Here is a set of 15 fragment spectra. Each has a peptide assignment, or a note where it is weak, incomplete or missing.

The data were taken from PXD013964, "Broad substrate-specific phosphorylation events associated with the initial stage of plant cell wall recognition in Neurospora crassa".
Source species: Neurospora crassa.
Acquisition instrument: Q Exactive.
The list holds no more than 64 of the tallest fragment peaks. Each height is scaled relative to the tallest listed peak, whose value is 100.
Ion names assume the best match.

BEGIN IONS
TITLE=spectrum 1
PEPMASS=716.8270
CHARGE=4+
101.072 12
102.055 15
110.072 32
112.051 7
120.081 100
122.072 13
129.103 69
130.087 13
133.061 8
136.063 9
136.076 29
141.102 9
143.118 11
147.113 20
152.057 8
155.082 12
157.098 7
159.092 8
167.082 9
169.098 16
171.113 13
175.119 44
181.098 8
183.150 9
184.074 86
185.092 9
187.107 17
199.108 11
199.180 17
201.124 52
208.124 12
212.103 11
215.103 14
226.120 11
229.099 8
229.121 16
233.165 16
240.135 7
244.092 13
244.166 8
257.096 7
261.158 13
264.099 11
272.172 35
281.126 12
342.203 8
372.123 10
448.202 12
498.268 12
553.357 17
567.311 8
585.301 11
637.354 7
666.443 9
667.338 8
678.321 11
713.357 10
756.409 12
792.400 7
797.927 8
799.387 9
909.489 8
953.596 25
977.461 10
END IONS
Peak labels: -
ID: unassigned

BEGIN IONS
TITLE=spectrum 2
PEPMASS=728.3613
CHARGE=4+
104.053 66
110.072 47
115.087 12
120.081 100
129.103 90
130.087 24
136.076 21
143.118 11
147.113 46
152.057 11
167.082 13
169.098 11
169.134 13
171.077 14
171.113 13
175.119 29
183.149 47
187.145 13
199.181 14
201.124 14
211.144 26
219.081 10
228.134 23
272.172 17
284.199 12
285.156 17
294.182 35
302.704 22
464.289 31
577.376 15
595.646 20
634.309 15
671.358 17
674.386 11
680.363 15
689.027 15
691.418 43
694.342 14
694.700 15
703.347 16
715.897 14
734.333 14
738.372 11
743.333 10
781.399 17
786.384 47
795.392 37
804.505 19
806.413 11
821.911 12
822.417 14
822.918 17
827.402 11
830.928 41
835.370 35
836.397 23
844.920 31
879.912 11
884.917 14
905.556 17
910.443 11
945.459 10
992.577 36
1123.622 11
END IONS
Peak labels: -
ID: unassigned

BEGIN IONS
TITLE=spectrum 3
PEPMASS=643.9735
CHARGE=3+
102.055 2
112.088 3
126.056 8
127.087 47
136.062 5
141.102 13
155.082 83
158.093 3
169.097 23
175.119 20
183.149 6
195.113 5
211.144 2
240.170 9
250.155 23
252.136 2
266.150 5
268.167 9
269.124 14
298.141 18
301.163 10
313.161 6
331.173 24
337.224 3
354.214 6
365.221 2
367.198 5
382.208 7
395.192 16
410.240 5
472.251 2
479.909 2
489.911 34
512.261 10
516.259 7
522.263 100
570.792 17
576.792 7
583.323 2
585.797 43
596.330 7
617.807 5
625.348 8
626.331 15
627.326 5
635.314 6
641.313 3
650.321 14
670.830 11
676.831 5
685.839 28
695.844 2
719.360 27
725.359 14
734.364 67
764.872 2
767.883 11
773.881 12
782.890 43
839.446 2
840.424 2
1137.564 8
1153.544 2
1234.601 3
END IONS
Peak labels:
mz,ion
175.119,y1+
155.082,b2+
268.167,b3+
365.221,b4+
158.093,y1-NH3+
331.173,y3-H3PO4+
1153.544,y9-H2O+
585.797,y10-H3PO4++
650.321,y11-H3PO4++
685.839,y12-H3PO4++
734.364,y13-H3PO4++
782.890,y14-H3PO4++
839.446,y15-H3PO4++
250.155,b3-H2O+
127.087,a2+
240.170,a3+
337.224,a4+
141.102,int. PA-CO
169.097,int. PA
183.149,int. PL-CO
195.113,int. PP
211.144,int. PL
266.150,int. PPA
298.141,int. PAE
395.192,int. PPAE
472.251,int. IRDS
102.055,imm E
112.088,imm R-NH3
ID: GPLPPAEPTEQIRDSS(+79.97)R
Conf.: possible
Alternatives: GPLPPAEPTEQIRDS(+79.97)SR - unlikely; GPLPPAEPT(+79.97)EQIRDSSR - unlikely
The doubt is over which residue is modified.

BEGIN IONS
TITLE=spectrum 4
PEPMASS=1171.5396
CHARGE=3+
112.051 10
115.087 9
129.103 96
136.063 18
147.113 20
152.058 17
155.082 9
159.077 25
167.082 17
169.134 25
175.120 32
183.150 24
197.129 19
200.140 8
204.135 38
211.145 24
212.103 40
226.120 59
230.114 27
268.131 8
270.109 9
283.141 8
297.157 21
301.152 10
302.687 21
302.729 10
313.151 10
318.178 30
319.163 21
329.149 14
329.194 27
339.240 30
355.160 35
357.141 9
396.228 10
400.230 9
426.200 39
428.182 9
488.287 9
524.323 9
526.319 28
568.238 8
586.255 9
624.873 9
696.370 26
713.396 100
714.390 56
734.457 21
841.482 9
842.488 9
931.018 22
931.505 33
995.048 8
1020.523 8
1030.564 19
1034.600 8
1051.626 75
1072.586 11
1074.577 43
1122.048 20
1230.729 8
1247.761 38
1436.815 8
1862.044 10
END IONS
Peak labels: -
ID: no peptide assigned

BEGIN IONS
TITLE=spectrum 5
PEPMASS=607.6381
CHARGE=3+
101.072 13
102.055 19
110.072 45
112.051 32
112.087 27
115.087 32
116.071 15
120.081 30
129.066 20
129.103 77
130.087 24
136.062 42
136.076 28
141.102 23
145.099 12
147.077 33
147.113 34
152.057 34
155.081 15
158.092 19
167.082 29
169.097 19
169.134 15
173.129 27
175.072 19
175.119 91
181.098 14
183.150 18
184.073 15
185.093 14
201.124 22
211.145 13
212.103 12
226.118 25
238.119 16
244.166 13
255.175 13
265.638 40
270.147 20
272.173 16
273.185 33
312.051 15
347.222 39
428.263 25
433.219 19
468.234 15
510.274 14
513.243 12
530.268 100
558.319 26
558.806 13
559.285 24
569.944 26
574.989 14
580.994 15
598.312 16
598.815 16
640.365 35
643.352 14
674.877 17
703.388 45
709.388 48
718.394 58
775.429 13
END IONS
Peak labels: -
ID: no confident match

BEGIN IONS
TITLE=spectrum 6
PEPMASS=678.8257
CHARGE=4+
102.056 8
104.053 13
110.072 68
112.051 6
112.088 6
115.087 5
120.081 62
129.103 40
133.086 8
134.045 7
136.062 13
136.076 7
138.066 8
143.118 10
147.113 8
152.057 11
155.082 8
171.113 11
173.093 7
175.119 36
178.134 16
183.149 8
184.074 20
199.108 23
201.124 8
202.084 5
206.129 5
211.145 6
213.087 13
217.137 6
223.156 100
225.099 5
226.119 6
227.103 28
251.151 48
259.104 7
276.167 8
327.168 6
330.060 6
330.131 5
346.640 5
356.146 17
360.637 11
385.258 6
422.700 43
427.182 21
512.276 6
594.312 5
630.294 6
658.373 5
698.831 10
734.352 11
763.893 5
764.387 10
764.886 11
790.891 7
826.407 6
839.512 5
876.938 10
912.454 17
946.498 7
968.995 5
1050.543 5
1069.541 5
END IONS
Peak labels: -
ID: no confident match

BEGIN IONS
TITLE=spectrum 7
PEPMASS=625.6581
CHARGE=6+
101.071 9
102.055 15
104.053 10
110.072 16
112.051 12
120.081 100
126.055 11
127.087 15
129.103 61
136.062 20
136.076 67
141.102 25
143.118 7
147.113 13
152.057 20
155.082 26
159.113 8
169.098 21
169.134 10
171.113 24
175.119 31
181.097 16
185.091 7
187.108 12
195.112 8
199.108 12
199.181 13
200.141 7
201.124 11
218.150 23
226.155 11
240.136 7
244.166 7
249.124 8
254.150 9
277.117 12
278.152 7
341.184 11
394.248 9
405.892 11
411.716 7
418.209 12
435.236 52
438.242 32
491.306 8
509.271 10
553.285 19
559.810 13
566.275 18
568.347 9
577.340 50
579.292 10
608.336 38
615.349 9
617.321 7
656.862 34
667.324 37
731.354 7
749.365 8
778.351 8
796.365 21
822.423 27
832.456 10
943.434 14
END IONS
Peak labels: -
ID: unassigned

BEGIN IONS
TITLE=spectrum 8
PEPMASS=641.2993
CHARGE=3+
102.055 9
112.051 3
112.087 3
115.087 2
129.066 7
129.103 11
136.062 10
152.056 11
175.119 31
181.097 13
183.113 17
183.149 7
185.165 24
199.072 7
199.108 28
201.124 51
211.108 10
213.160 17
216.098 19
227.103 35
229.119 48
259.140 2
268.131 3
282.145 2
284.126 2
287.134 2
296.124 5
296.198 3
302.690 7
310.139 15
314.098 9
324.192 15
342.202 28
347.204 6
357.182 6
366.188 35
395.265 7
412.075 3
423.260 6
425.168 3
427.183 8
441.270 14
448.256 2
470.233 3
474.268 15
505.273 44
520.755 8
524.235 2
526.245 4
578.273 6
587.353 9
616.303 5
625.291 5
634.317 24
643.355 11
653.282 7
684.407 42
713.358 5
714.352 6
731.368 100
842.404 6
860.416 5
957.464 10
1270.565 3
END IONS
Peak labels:
mz,ion
175.119,y1+
347.204,y3+
448.256,y4+
505.273,y5+
634.317,y6+
731.368,y7+
366.188,y7++
860.416,y8+
957.464,y9+
229.119,b2+
342.202,b3+
441.270,b4+
259.140,y2-NH3+
616.303,y6-H2O+
713.358,y7-H2O+
357.182,y7-H2O++
842.404,y8-H2O+
470.233,y9-H2O++
520.755,y10-H3PO4++
578.273,y11-H3PO4++
211.108,b2-H2O+
324.192,b3-H2O+
423.260,b4-H2O+
1270.565,b11-H2O+
102.055,a1+
201.124,a2+
185.165,int. VI-CO
199.108,int. PE-CO
213.160,int. VI
227.103,int. PE
284.126,int. PEG
412.075,int. DDT(+79.97)
112.087,imm R-NH3
ID: EVIVIDDT(+79.97)PEPEGTATR
Conf.: confident

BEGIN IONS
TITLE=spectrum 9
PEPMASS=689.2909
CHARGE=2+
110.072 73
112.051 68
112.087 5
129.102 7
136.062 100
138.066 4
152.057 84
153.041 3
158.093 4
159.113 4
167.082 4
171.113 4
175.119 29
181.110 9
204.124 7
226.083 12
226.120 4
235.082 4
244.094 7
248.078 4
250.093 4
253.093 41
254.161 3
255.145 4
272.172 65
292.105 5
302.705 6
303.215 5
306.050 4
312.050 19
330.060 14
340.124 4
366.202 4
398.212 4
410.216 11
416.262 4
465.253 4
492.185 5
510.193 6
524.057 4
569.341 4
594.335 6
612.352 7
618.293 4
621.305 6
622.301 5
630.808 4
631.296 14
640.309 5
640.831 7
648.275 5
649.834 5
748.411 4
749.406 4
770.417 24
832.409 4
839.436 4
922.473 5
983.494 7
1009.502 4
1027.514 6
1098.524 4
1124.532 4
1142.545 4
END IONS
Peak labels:
mz,ion
175.119,y1+
416.262,y3+
770.417,y7+
253.093,b2+
340.124,b3+
158.093,y1-NH3+
839.436,y8-H3PO4+
1027.514,y10-H3PO4+
1142.545,y11-H3PO4+
235.082,b2-H2O+
510.193,b5-H3PO4+
640.309,prec-H3PO4++
226.120,int. PGA
110.072,imm H
112.087,imm R-NH3
ID: HDSTS(+79.97)PGAELQR
Conf.: probable
Alternatives: HDST(+79.97)SPGAELQR - unlikely
The doubt is over which residue is modified.

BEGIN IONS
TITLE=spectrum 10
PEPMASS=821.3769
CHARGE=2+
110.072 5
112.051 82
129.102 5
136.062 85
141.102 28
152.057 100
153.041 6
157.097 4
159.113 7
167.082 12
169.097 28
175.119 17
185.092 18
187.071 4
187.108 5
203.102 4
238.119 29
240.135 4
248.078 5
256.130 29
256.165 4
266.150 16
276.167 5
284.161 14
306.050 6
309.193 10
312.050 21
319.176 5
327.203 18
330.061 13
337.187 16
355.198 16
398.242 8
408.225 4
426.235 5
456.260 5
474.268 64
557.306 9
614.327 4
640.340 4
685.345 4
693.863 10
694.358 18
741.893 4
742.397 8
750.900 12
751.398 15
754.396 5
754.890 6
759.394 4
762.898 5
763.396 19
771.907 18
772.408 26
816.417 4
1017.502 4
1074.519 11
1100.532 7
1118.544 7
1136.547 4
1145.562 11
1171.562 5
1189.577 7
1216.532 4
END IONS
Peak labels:
mz,ion
175.119,y1+
276.167,y2+
474.268,y4+
1216.532,y11+
169.097,b2+
256.130,b3+
355.198,b4+
426.235,b5+
456.260,y4-H2O+
557.306,y5-H3PO4+
759.394,y7-H3PO4+
1118.544,y11-H3PO4+
1189.577,y12-H3PO4+
238.119,b3-H2O+
337.187,b4-H2O+
408.225,b5-H2O+
141.102,a2+
327.203,a4+
398.242,a5+
266.150,int. PSV-H2O
284.161,int. PSV
ID: APSVAGSNTTTT(+79.97)PTTR
Conf.: probable
Alternatives: APSVAGSNTT(+79.97)TTPTTR - unlikely
The doubt is over which residue is modified.

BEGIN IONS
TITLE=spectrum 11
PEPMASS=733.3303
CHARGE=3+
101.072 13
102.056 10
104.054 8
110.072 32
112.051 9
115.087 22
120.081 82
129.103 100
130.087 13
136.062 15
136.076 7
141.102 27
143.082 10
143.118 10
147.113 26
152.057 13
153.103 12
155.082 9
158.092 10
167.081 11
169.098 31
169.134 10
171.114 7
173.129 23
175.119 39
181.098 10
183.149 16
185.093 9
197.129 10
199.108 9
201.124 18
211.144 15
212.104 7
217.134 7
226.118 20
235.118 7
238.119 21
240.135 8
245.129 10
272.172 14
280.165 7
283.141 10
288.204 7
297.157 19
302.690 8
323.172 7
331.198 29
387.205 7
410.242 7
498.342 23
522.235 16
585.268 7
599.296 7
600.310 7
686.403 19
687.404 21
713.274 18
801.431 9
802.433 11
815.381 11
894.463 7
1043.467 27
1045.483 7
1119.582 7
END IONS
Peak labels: -
ID: not identified

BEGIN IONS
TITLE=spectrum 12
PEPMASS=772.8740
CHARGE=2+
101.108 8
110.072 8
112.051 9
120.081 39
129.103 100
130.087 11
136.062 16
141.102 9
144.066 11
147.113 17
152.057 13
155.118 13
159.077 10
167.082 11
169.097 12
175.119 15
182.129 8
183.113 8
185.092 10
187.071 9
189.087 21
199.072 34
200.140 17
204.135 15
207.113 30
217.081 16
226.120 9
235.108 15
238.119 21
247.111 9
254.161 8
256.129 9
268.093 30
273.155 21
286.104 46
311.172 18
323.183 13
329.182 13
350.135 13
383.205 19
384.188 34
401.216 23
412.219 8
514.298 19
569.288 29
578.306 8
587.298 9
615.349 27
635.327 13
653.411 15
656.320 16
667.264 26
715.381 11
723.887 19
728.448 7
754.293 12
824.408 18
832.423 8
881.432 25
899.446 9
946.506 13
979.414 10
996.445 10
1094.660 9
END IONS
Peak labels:
mz,ion
147.113,y1+
204.135,y2+
200.140,b2+
329.182,b3+
832.423,b8+
129.103,y1-H2O+
130.087,y1-NH3+
273.155,y3-H3PO4+
401.216,y4-H3PO4+
514.298,y5-H3PO4+
615.349,y6-H3PO4+
946.506,y9-H3PO4+
182.129,b2-H2O+
183.113,b2-NH3+
311.172,b3-H2O+
412.219,b4-H2O+
101.108,a1+
723.887,prec-H3PO4++
ID: KAETASMITLQS(+79.97)GK
Conf.: confident

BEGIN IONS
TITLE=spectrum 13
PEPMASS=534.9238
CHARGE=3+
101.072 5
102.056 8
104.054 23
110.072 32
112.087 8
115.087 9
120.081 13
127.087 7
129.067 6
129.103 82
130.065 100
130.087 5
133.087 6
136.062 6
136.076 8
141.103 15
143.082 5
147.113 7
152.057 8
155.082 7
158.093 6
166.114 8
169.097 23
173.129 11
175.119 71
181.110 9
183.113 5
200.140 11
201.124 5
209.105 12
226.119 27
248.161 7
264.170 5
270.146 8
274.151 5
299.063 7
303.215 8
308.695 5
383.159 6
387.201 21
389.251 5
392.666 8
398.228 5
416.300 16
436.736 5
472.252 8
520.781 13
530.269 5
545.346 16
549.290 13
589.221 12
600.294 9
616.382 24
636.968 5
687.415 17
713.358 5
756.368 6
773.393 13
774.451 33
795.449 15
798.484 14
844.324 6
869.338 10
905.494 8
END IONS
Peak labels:
mz,ion
175.119,y1+
303.215,y2+
416.300,y3+
545.346,y4+
616.382,y5+
308.695,y5++
687.415,y6+
774.451,y7+
905.494,y8+
200.140,b2+
158.093,y1-NH3+
264.170,y4-H2O++
183.113,b2-NH3+
600.294,b6-H3PO4+
102.056,imm E
104.054,imm M
112.087,imm R-NH3
ID: AKS(+79.97)ETTMSAAELKR
Conf.: possible
Alternatives: AKSET(+79.97)TMSAAELKR - unlikely; AKSETT(+79.97)MSAAELKR - unlikely
The doubt is over which residue is modified.

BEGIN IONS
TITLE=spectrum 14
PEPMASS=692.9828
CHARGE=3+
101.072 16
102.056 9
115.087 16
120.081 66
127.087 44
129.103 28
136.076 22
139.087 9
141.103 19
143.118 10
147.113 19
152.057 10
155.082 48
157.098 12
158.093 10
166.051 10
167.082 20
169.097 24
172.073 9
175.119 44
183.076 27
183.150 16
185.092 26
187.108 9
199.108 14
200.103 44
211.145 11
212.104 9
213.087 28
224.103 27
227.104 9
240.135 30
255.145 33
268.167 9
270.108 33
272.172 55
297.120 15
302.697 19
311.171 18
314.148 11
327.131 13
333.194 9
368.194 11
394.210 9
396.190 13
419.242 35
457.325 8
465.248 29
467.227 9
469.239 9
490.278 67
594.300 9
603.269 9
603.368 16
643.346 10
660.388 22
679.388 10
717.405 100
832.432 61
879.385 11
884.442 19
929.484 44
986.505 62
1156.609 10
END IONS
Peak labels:
mz,ion
175.119,y1+
272.172,y2+
419.242,y3+
490.278,y4+
603.368,y5+
660.388,y6+
717.405,y7+
832.432,y8+
929.484,y9+
465.248,y9++
986.505,y10+
1156.609,y12+
200.103,b2+
314.148,b3+
158.093,y1-NH3+
255.145,y2-NH3+
183.076,b2-NH3+
297.120,b3-NH3+
879.385,b10-H3PO4+
127.087,int. GP-CO
155.082,int. GP
172.073,int. NG
185.092,int. PD-CO
212.104,int. GGP
213.087,int. PD
268.167,int. PGL
270.108,int. GPD
327.131,int. GPDG
101.072,imm Q
120.081,imm F
ID: AQNGGPMS(+79.97)PGLGPDGGLAFPR via the M+1 peak
Conf.: confident

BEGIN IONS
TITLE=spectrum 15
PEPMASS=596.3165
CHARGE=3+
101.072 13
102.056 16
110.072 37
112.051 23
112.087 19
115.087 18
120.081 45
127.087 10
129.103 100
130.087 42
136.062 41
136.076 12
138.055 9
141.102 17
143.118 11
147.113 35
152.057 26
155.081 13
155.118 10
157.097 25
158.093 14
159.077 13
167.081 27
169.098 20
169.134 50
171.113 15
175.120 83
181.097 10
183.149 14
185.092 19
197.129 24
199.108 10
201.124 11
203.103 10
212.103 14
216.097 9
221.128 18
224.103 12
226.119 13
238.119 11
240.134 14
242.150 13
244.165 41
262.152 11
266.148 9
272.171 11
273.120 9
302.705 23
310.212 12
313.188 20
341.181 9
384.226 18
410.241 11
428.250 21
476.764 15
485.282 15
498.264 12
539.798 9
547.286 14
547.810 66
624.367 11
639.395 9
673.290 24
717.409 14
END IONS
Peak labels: -
ID: no peptide assigned